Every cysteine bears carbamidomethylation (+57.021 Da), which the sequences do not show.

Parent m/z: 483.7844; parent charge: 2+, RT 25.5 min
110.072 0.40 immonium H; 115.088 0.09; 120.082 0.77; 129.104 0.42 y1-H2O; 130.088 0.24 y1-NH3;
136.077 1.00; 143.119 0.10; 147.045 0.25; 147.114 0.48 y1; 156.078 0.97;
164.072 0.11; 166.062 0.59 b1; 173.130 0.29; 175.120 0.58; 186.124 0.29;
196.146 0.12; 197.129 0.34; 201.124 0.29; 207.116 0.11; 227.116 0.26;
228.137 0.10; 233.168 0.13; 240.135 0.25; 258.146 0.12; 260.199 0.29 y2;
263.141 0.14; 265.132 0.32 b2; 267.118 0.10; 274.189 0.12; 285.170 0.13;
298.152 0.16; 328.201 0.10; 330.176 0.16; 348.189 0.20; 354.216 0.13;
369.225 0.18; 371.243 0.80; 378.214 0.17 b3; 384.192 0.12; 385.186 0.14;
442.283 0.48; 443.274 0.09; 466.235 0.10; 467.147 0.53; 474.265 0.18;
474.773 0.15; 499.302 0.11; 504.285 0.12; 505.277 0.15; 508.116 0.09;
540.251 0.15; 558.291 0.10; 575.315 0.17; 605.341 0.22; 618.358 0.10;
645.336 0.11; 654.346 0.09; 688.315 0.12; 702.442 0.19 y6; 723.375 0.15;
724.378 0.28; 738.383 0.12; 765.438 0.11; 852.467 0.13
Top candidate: [Formyl]-HVILSEIK
Match confidence: probable, 85%
Modified residues: formylation on the N-terminus
Formula: C44H75N11O13
Error: -0.3 ppm
Bond coverage: 5 of 7
From protein: Ribosome quality control complex subunit TCF25 (TCF25, Q9BQ70)
Neutral mass: 965.554 Da
Residues the ladder does not order: L4-E6

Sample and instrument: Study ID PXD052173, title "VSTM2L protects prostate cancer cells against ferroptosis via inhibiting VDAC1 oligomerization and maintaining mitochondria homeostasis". Species: Homo sapiens. The study asks how VSTM2L regulates ferroptosis in prostate cancer cells through VDAC1. Flag-tagged VDAC1 or VSTM2L was immunoprecipitated from overexpressing LNCaP cells and co-precipitated proteins were identified by mass spectrometry. Sample conditions: strain: LNCaP; material: cells; health: prostate cancer; genotype: overexpression of Flag-VDAC1; treatment: anti-Flag pull-down of VDAC1; extract: anti-Flag immunoprecipitate, gel bands. The peptides result from digestion with trypsin. Fragmentation was carried out by HCD, with Q Exactive HF as the instrument.